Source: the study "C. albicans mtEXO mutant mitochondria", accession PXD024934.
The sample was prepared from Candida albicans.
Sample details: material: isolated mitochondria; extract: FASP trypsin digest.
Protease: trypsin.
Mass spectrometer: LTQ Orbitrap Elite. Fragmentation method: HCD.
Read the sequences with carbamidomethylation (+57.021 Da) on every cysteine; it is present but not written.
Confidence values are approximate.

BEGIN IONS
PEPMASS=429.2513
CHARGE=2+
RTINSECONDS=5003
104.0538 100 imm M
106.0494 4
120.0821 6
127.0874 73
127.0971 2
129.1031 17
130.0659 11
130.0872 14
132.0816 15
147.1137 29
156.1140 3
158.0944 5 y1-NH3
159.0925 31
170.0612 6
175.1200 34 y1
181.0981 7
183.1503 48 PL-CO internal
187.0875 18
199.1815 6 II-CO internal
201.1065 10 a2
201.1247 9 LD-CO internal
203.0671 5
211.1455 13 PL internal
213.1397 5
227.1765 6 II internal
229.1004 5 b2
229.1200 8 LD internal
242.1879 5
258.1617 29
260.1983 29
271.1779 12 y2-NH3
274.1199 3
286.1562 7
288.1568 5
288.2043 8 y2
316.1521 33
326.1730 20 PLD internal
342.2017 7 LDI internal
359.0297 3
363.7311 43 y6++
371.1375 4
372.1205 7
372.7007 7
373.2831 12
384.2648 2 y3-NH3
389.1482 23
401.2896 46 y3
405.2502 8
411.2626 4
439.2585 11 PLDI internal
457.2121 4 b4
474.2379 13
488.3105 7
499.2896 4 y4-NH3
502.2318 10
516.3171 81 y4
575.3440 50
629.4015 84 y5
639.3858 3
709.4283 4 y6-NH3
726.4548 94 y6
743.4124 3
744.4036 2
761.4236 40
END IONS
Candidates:
1) MPLDIIR, 65%
2) MPLDLIR, 35%
Neutral mass: 856.488 Da